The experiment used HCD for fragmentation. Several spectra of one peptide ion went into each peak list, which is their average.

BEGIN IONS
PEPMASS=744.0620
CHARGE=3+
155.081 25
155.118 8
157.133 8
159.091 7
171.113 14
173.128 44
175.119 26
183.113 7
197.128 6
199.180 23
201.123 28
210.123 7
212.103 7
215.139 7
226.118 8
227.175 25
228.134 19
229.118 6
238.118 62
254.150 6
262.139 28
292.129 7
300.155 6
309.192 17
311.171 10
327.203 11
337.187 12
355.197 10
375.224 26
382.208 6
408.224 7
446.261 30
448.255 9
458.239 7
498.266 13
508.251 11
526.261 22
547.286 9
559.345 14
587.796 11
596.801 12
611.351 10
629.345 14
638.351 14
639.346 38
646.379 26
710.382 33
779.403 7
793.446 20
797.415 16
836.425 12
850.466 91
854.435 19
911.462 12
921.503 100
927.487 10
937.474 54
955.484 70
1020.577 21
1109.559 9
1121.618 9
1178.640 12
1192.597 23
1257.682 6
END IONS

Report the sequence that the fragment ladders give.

With m/z 744.0620 and charge 3+, the precursor has a neutral mass of 2229.164 Da.

y ladder as read from the C-terminus, with water plus a proton (19.018) as the base:
y2 262.139: +243.121 = possibly D + K, or R + S (order not shown)
y3 375.224: +113.085 = L/I
y4 446.261: +71.037 = A
y5 559.345: +113.084 = L/I
y6 646.379: +87.034 = S
y7 793.446: +147.067 = F
y8 850.466: +57.020 = G
y9 921.503: +71.037 = A
y10 1020.577: +99.074 = V
y11 1121.618: +101.041 = T
y12 1178.640: +57.022 = G
MH+ minus the last y ion: 1051.53 = an unresolved gap

b ladder from the N-terminus, baseline proton = 1.007:
b2 201.123: +200.116 = possibly L/I + S, or T + V (order not shown)
b? 526.261: +325.138 = an unresolved gap
b? 639.346: +113.085 = L/I
b? 710.382: +71.036 = A
b? 797.415: +87.033 = S
b? 854.435: +57.020 = G
b? 955.484: +101.049 = T
b? 1109.559: +154.075 = possibly G + P (order not shown)

b 955.484 plus y 1178.640 differs from the neutral mass plus two protons by 97.05 = P

Combined: (200.116 Da)(325.138 Da)LASGTPGTVAGFSLAL(243.121 Da). These steps give only the mass of each gap. I and L are not distinguished.

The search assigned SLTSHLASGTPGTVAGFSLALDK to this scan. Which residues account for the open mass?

The gap of 200.116 is SL, calculated 200.116.
The gap of 325.138 is TSH, calculated 325.139.
The gap of 243.121 is DK, calculated 243.122.
Peptide mass: 2229.164 Da (calculated).

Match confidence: 99%
What each peak is: [(921.503, "y_9"), (850.466, "y_8"), (955.484, "b_10"), (937.474, "b_10-H2O"), (173.128, "a_2"), (639.346, "b_6"), (710.382, "b_7"), (446.261, "y_4"), (201.123, "b_2"), (262.139, "y_2"), (646.379, "y_6"), (375.224, "y_3"), (155.081, "int PG"), (1192.597, "b_13-H2O"), (526.261, "b_5"), (1020.577, "y_10"), (793.446, "y_7"), (228.134, "int VAG"), (854.435, "b_9"), (797.415, "b_8"), (559.345, "y_5"), (638.351, "y_13^2"), (629.345, "y_6-NH3"), (171.113, "int VA"), (498.266, "a_5"), (836.425, "b_18^2"), (596.801, "b_13-H2O^2"), (1178.640, "y_12"), (508.251, "b_5-H2O"), (355.197, "int PGTV"), (611.351, "a_6"), (927.487, "a_10"), (311.171, "b_6-H2O^2"), (1109.559, "b_12"), (1121.618, "y_11"), (779.403, "b_8-H2O"), (292.129, "int GFS"), (215.139, "int LT"), (183.113, "b_2-H2O"), (197.128, "int LT-H2O"), (1257.682, "y_13-H2O"), (300.155, "int ALD"), (229.118, "int LD")]